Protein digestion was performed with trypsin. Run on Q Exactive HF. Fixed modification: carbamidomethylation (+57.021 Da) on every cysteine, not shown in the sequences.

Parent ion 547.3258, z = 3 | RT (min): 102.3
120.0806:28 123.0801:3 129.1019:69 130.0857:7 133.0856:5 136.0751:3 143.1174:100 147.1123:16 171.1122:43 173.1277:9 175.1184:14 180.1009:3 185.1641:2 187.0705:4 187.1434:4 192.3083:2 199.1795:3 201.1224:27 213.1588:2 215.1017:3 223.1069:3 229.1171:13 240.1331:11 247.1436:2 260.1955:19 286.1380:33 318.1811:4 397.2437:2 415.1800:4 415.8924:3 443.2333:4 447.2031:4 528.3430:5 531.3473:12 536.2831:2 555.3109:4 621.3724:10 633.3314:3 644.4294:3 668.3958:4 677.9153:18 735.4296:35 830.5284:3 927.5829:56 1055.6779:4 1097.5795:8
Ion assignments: {"a2": 143.1174, "y1-H2O": 129.1019, "y9": 927.5829, "b2": 171.1122, "y14++": 735.4296, "b3": 286.1380, "int(LS)": 201.1224, "y2": 260.1955, "y13++": 677.9153, "y1": 147.1123, "int(DL)": 229.1171, "y5": 531.3473, "y12++": 621.3724, "int(LS-CO)": 173.1277, "y1-NH3": 130.0857, "y10++": 528.3430, "y10": 1055.6779, "b11++": 555.3109, "int(GE)": 187.0705, "y3++": 187.1434, "int(DLGE)": 415.1800, "y8": 830.5284, "y6": 644.4294, "int(VD)": 215.1017, "int(VL)": 213.1588, "int(PSVL)": 397.2437, "int(VL-CO)": 185.1641}
Match: AVDLGEKPSVLSAILK - confident
Calculated mass: 1638.9556 Da
Precursor mass error: -0.0 ppm
Bond coverage: 11 of 15
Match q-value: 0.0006
Measured neutral mass: 1638.956 Da